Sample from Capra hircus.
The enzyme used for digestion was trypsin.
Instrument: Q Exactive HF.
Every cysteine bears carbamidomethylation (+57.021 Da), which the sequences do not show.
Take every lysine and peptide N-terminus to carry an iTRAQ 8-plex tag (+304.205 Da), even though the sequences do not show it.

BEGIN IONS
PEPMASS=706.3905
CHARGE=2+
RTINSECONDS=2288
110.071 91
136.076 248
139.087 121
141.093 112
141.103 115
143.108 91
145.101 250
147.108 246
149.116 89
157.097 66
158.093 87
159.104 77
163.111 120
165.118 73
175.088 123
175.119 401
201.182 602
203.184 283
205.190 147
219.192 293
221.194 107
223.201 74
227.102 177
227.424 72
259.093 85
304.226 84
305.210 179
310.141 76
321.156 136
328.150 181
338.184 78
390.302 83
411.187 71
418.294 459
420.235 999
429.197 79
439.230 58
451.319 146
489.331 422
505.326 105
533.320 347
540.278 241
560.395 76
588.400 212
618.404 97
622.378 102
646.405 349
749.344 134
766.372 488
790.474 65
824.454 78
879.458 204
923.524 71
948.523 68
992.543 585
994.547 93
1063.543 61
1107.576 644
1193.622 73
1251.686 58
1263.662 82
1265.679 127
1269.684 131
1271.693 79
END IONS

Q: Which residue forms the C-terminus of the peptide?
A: Residue: arginine (R).

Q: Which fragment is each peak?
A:
| m/z | ion |
|---|---|
| 420.235 | b1 |
| 992.543 | y8 |
| 766.372 | y6 |
| 175.119 | y1 |
| 646.405 | b3 |
| 533.320 | b2 |
| 136.076 | Y immonium |
| 540.278 | y4 |
| 879.458 | y7 |
| 328.150 | internal PET |
| 305.210 | whole tag |
| 321.156 | y2-NH3 |
| 749.344 | y6-NH3 |
| 505.326 | a2 |
| 158.093 | y1-NH3 |
| 429.197 | internal PETT |
| 338.184 | y2 |
| 310.141 | internal PET-H2O |
| 439.230 | y3 |

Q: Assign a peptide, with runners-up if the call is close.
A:
#1 DLLPETTYR [0.99]

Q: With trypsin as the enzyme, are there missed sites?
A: No missed cleavages.

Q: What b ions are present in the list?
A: b1, b2 and b3.